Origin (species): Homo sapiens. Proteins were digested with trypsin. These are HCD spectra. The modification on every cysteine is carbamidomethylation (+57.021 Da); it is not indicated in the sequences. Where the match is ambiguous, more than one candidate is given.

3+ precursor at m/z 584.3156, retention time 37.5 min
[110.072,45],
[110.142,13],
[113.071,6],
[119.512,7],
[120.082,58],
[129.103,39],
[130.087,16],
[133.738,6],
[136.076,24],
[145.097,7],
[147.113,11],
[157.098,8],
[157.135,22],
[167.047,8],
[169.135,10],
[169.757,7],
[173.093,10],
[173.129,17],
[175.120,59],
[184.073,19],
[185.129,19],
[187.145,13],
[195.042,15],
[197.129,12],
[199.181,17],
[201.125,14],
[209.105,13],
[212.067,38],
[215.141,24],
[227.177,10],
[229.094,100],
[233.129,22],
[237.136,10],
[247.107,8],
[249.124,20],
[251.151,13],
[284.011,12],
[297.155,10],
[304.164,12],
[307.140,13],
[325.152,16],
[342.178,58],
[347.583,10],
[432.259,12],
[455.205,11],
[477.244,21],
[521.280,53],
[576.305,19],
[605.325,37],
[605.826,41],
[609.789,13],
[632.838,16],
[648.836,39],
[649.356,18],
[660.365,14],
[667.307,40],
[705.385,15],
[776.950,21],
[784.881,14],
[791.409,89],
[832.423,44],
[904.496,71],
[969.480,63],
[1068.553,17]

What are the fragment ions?
  175.120 y1
  304.164 y2
  432.259 y3
  660.365 y5
  791.409 y6
  904.496 y7
  521.280 y8 2+
  605.325 y10 2+
  648.836 y11 2+
  705.385 y12 2+
  229.094 b2
  342.178 b3
  212.067 b2-NH3
  325.152 b3-NH3
  173.129 int. LS-CO
  199.181 int. LL-CO
  201.125 int. LS
  209.105 int. AH
  227.177 int. LL
  251.151 int. HI
  110.072 imm. H
  605.826 y10 2+ isotope

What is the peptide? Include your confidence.
NNLLSPAHIMVEKER (confidence 0.99)

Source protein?
RCC1 and BTB domain-containing protein 1 (RCBTB1, Q8NDN9), residues 271 to 285.

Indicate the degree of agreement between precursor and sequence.
Error +3.1 ppm vs. calculated m/z 584.3138.

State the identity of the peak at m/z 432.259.
m/z 432.259 is assigned as y3, that is, the last 3 residues (KER), charge 1+.

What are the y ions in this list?
y1, y2, y3, y5, y6, y7, y8, y10, y11 and y12.